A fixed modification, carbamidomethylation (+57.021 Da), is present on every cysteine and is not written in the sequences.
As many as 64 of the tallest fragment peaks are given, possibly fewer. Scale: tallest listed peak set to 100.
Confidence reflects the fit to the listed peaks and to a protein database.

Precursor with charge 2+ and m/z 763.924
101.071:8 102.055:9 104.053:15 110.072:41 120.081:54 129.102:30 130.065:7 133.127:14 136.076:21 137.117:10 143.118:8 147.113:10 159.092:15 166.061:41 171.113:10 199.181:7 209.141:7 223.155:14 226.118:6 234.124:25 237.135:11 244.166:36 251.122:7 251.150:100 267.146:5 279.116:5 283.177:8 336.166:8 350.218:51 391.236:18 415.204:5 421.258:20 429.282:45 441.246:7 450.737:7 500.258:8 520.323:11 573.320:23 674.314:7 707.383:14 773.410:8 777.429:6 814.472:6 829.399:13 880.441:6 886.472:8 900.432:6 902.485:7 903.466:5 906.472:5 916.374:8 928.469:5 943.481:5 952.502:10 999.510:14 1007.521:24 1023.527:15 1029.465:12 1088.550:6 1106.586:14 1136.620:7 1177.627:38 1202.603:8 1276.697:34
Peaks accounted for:
| m/z | ion |
|---|---|
| 147.113 | y1 |
| 244.166 | y2 |
| 391.236 | y3 |
| 777.429 | y7 |
| 906.472 | y8 |
| 1007.521 | y9 |
| 1106.586 | y10 |
| 1177.627 | y11 |
| 1276.697 | y12 |
| 707.383 | y13++ |
| 251.150 | b2 |
| 350.218 | b3 |
| 421.258 | b4 |
| 520.323 | b5 |
| 952.502 | b9 |
| 1023.527 | b10 |
| 1136.620 | b11 |
| 129.102 | y1-H2O |
| 223.155 | a2 |
| 143.118 | int VA-CO |
| 171.113 | int VA |
| 209.141 | int HV-CO |
| 237.135 | int HV |
| 102.055 | immonium E |
| 104.053 | immonium M |
| 110.072 | immonium H |
| 120.081 | immonium F |
Leading candidate: IHVAVTEMAALFPK (99%)
Modified residues: none
Formula: C71H115N17O18S
Backbone bonds with an ion: 12 of 13
Protein: ARF GTPase-activating protein GIT2 (GIT2, Q14161)
Residues: 676-689
Protein's organism: Homo sapiens
Precursor neutral mass: 1525.833 Da
Order not shown by the fragments: M8-A9

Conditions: In terms of species, the sample is from Homo sapiens. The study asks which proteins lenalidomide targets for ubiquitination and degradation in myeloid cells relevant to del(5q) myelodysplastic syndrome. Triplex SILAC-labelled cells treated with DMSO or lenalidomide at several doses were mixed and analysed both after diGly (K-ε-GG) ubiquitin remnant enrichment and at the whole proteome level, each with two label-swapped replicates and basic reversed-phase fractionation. Sample details: extract: whole proteome; method: triplex SILAC (light/medium/heavy), basic reversed-phase fractionation, Q Exactive; silac mix: light DMSO, medium lenalidomide 1 uM, heavy lenalidomide 10 uM; fraction: 04. Proteolysis: trypsin. MS/MS fragmentation: HCD.